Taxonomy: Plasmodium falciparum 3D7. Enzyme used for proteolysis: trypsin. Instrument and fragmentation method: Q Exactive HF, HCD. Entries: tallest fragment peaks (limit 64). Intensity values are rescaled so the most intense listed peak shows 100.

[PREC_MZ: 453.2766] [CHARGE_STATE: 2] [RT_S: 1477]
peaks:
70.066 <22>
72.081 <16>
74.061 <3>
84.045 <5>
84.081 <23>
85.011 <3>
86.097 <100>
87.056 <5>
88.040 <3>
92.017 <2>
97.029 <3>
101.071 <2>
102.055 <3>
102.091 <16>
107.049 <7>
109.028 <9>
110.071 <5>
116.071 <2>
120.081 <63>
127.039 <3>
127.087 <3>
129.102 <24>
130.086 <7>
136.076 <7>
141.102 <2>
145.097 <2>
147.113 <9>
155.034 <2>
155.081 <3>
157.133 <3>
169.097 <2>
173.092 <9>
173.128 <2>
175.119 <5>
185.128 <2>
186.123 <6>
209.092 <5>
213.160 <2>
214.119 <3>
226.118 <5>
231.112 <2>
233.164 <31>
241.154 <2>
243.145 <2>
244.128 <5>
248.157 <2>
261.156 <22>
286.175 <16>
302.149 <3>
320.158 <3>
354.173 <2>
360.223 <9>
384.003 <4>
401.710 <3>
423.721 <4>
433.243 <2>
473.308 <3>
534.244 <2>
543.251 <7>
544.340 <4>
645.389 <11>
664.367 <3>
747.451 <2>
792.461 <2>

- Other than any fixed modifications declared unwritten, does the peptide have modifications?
  None to report.

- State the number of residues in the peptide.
  It contains 8 residues.

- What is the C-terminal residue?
  Lysine (K).

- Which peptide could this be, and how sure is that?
  LFTALVNK
Confidence: very high

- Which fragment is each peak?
  72.08	imm V
74.06	imm T
84.08	imm K-NH3
86.10	imm L/I
87.06	imm N
120.08	imm F
129.10	y1-H2O
130.09	y1-NH3
145.10	int TA-CO
147.11	y1
155.08	int TA-H2O
157.13	int AL-CO
173.09	int TA
185.13	int AL
186.12	int VN-CO
213.16	int LV
214.12	int VN
233.16	a2
243.15	b2-H2O
244.13	y2-NH3
261.16	b2
286.18	int TAL
302.15	int FTA-H2O
320.16	int FTA
360.22	y3
433.24	b4
473.31	y4
544.34	y5
645.39	b6
792.46	y7

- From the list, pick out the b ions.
  b2, b4 and b6.

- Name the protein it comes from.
  FACT complex subunit SSRP1 (PF3D7_1441400, Q8IL56), residues 329 to 336.